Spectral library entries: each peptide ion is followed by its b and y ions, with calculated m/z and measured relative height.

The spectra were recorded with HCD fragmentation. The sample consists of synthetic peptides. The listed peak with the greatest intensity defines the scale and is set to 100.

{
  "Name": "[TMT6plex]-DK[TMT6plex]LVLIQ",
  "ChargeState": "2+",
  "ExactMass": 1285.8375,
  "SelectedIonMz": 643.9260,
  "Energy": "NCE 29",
  "peakList": [[147.076, 19.0, "y1"], [260.160, 11.0, "y2"], [345.197, 8.0, "b1"], [373.245, 2.0, "y3"], [457.807, 40.0, "b4^2"], [514.349, 94.0, "b5^2"], [570.891, 100.0, "b6^2"], [815.539, 1.0, "b3"], [914.608, 3.0, "b4"], [942.655, 2.0, "y6"], [1027.692, 4.0, "b5"], [1140.776, 3.0, "b6"]]
}

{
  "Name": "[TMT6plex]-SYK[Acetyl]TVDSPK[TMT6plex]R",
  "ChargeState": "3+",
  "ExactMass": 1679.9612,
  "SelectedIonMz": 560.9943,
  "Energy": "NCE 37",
  "peakList": [[175.119, 9.0, "y1"], [315.218, 3.0, "y3^2"], [317.202, 5.0, "b1"], [325.689, 3.0, "b3^2"], [358.734, 100.0, "y4^2"], [376.213, 3.0, "b4^2"], [416.248, 1.0, "y5^2"], [480.266, 3.0, "b2"], [516.306, 2.0, "y7^2"], [601.359, 2.0, "y8^2"], [650.371, 7.0, "b3"], [682.890, 3.0, "y9^2"], [716.462, 3.0, "y4"], [751.419, 6.0, "b4"], [753.932, 4.0, "b9^2"], [831.489, 1.0, "y5"], [850.487, 1.0, "b5"], [965.514, 14.0, "b6"], [1031.605, 1.0, "y7"]]
}

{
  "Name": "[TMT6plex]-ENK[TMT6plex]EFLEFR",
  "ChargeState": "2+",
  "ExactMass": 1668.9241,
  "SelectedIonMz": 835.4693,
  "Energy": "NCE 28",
  "peakList": [[175.119, 41.0, "y1"], [322.187, 100.0, "y2"], [359.213, 13.0, "b1"], [451.230, 5.0, "y3"], [473.256, 6.0, "b2"], [480.282, 8.0, "b4^2"], [553.816, 19.0, "b5^2"], [564.314, 6.0, "y4"], [599.345, 3.0, "y7^2"], [610.358, 15.0, "b6^2"], [656.367, 23.0, "y8^2"], [674.879, 34.0, "b7^2"], [711.382, 27.0, "y5"], [748.414, 20.0, "b8^2"], [830.514, 7.0, "b3"], [840.425, 7.0, "y6"], [959.556, 22.0, "b4"], [1106.625, 13.0, "b5"], [1197.683, 4.0, "y7"], [1219.709, 15.0, "b6"], [1311.726, 14.0, "y8"], [1348.751, 49.0, "b7"], [1495.820, 29.0, "b8"]]
}

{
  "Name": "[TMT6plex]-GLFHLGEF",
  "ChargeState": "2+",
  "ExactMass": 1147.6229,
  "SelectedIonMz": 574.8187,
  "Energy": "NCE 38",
  "peakList": [[166.086, 6.0, "y1"], [287.192, 3.0, "b1"], [295.129, 1.0, "y2"], [342.705, 58.0, "b4^2"], [352.150, 1.0, "y3"], [399.247, 8.0, "b5^2"], [400.276, 20.0, "b2"], [427.758, 17.0, "b6^2"], [492.279, 8.0, "b7^2"], [547.344, 100.0, "b3"], [602.293, 1.0, "y5"], [684.403, 30.0, "b4"], [797.487, 1.0, "b5"]]
}

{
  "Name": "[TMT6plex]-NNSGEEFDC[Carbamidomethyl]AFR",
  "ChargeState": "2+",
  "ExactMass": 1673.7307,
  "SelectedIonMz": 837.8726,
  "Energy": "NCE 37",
  "peakList": [[175.119, 53.0, "y1"], [322.187, 6.0, "y2"], [344.213, 26.0, "b1"], [393.224, 8.0, "y3"], [458.256, 13.0, "b2"], [545.288, 16.0, "b3"], [553.255, 100.0, "y4"], [602.310, 9.0, "b4"], [668.282, 5.0, "y5"], [731.352, 24.0, "b5"], [815.350, 16.0, "y6"], [860.395, 34.0, "b6"], [944.393, 10.0, "y7"], [1007.463, 6.0, "b7"], [1073.436, 2.0, "y8"], [1122.490, 35.0, "b8"], [1130.457, 9.0, "y9"], [1217.489, 11.0, "y10"], [1282.521, 7.0, "b9"], [1331.532, 10.0, "y11"], [1353.558, 4.0, "b10"]]
}

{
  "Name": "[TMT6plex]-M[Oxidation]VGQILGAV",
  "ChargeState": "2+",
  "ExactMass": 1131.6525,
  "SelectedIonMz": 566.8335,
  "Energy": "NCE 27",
  "peakList": [[118.086, 16.0, "y1"], [189.123, 21.0, "y2"], [246.145, 15.0, "y3"], [359.229, 13.0, "y4"], [377.206, 2.0, "b1"], [476.274, 4.0, "b2"], [533.295, 4.0, "b3"], [661.354, 69.0, "b4"], [774.438, 100.0, "b5"], [887.522, 41.0, "b6"], [944.544, 26.0, "b7"], [1015.581, 8.0, "b8"]]
}

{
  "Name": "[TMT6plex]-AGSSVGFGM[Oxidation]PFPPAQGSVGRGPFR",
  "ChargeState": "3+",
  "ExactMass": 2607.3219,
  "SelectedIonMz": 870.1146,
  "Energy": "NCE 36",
  "peakList": [[120.081, 28.4, "immonium F"], [175.119, 43.2, "y1"], [301.207, 23.2, "b1"], [316.685, 2.1, "y5^2"], [345.196, 8.4, "y6^2"], [358.229, 9.5, "b2"], [394.730, 4.2, "y7^2"], [419.240, 7.4, "y3"], [445.261, 16.8, "b3"], [466.757, 6.3, "y9^2"], [476.262, 26.3, "y4"], [530.786, 3.2, "y10^2"], [532.293, 32.6, "b4"], [566.305, 2.1, "y11^2"], [614.831, 14.7, "y12^2"], [631.361, 46.3, "b5"], [632.363, 16.8, "y5"], [663.357, 100.0, "y13^2"], [688.383, 67.4, "b6"], [689.384, 27.4, "y6"], [736.891, 4.2, "y14^2"], [785.418, 48.4, "y15^2"], [788.453, 3.2, "y7"], [835.451, 42.1, "b7"], [875.485, 4.2, "y8"], [887.446, 3.2, "y17^2"], [892.473, 97.9, "b8"], [932.506, 10.5, "y9"], [989.491, 3.2, "y19^2"], [1039.508, 52.6, "b9"], [1060.565, 7.4, "y10"], [1095.552, 3.2, "b21^2"], [1131.602, 6.3, "y11"], [1154.568, 3.2, "y23^2"], [1217.612, 5.3, "b23^2"], [1228.655, 27.4, "y12"], [1325.707, 45.3, "y13"], [1472.776, 3.2, "y14"], [1569.828, 5.3, "y15"]]
}

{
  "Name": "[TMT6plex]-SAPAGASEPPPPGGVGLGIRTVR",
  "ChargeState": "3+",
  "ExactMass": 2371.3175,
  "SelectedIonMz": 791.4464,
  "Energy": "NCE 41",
  "peakList": [[175.119, 34.0, "y1"], [274.187, 6.0, "y2"], [317.202, 54.0, "b1"], [375.235, 6.0, "y3"], [388.239, 100.0, "b2"], [436.277, 3.0, "y8^2"], [514.322, 6.0, "y10^2"], [531.336, 1.0, "y4"], [542.833, 3.0, "y11^2"], [556.329, 46.0, "b4"], [591.359, 34.0, "y12^2"], [613.351, 83.0, "b5"], [639.886, 83.0, "y13^2"], [684.388, 69.0, "b6"], [688.412, 52.0, "y14^2"], [736.938, 37.0, "y15^2"], [771.420, 48.0, "b7"], [814.526, 2.0, "y7"], [871.547, 5.0, "y8"], [900.462, 89.0, "b8"], [944.524, 2.0, "y20^2"], [993.050, 4.0, "y21^2"], [997.515, 3.0, "b9"], [1027.637, 3.0, "y10"], [1028.568, 1.0, "y22^2"], [1084.659, 5.0, "y11"], [1181.711, 18.0, "y12"], [1278.764, 19.0, "y13"], [1375.817, 8.0, "y14"], [1472.870, 3.0, "y15"]]
}